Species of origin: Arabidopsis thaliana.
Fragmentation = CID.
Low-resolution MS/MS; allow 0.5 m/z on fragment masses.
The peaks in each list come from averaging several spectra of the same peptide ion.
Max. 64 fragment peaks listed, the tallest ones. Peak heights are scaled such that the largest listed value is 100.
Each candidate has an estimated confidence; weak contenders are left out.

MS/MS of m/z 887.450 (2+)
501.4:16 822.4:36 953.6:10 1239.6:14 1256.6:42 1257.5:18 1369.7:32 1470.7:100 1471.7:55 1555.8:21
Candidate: [+304.2054]-TIC[+57.0215]C[+57.0215]ILENYQR, probability 0.60
Peaks accounted for:
* 822.4 = y6
* 501.4 = b2-18